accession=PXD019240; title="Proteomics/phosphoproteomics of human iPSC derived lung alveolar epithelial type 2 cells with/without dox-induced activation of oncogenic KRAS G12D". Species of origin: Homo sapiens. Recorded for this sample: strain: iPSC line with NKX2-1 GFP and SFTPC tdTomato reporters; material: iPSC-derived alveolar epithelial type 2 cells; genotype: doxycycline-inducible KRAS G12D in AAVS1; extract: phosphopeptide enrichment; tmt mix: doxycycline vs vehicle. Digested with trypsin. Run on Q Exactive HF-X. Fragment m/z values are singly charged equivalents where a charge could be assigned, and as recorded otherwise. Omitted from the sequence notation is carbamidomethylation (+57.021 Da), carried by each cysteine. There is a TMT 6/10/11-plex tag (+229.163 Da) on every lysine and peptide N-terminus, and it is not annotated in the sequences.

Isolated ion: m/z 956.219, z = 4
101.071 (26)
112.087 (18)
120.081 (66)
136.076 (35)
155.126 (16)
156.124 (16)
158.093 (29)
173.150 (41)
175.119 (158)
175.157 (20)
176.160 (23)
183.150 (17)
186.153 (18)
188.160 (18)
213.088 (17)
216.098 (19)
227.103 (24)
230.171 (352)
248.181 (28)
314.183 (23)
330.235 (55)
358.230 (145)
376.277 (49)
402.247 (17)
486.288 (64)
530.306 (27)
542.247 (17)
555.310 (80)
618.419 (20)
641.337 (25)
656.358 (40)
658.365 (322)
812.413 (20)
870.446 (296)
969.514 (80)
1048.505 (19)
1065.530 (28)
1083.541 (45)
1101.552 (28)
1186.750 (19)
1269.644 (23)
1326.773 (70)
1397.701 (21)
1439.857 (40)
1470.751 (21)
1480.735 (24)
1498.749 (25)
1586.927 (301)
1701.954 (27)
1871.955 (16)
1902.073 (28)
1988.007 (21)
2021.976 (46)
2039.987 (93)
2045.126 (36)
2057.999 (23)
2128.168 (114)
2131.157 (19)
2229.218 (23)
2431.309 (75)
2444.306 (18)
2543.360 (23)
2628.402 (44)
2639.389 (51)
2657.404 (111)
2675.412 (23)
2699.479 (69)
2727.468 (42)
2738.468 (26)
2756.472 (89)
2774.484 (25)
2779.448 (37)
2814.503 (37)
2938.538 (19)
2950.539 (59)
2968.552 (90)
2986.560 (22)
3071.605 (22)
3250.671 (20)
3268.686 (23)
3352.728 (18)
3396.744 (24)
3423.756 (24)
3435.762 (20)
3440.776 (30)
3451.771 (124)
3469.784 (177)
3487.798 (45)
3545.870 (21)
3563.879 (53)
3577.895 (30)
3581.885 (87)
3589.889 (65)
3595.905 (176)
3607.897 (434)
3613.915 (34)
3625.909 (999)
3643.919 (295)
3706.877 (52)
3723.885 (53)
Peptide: QQS[Phospho]TSSDRVS[Phospho]QTPESLDFLKVPDQGAAGVR, 0.35; QQS[Phospho]TSSDRVSQT[Phospho]PESLDFLKVPDQGAAGVR, 0.20; QQS[Phospho]TS[Phospho]SDRVSQTPESLDFLKVPDQGAAGVR, 0.20; QQS[Phospho]TSS[Phospho]DRVSQTPESLDFLKVPDQGAAGVR, 0.15
The site of the modification is ambiguous.
Species: Homo sapiens | Observed mass: 3820.847 Da
Explained peaks, taking the likeliest candidate: [(175.12, "y1"), (402.25, "y4"), (530.31, "y6"), (658.37, "y7"), (870.45, "y9"), (969.51, "y10"), (1326.77, "y11"), (1439.86, "y12"), (1586.93, "y13"), (1701.95, "y14"), (1902.07, "y16"), (2128.17, "y18"), (2229.22, "y19"), (2779.45, "y23"), (358.23, "b1"), (486.29, "b2"), (158.09, "y1-NH3"), (314.18, "y3-NH3"), (641.34, "y7-NH3"), (3071.61, "y27-H3PO4"), (555.31, "b3-H3PO4"), (656.36, "b4-H3PO4"), (1101.55, "b8-H3PO4"), (330.24, "a1"), (542.25, "internal PESLD"), (618.42, "internal FLK"), (101.07, "Q immonium"), (112.09, "R-NH3 immonium"), (120.08, "F immonium"), (230.17, "cleaved tag")]